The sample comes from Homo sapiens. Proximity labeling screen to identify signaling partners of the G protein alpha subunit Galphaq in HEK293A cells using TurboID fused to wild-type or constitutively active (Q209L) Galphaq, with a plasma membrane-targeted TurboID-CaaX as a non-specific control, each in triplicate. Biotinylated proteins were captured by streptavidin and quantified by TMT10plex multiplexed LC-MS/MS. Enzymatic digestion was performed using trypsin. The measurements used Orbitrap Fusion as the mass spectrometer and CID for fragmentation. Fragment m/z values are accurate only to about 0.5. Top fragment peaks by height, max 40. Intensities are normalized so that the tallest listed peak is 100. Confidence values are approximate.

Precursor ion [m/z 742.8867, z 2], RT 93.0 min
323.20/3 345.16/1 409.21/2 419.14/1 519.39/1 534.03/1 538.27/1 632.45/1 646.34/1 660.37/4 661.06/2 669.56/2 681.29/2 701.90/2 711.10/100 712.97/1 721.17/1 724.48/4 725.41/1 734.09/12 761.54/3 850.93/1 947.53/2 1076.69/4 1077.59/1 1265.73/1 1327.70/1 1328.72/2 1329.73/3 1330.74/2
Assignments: 409.21 = y(3) | 519.39 = b(2) | 538.27 = y(4) | 632.45 = b(3) | 660.37 = b(9)^2 | 724.48 = y(6) | 725.41 = y(6) isotope | 734.09 = parent-H2O^2 | 761.54 = b(4) | 947.53 = b(6) | 1076.69 = b(7) | 1077.59 = b(7) isotope
Likeliest peptide: (tmtpro)-TLLEGEESRM(ox), high
Matched intensity: 22% | Bond coverage: 6 of 9 | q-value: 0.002 | Precursor neutral mass: 1483.759 Da | Peptide ends: one end was not made by the enzyme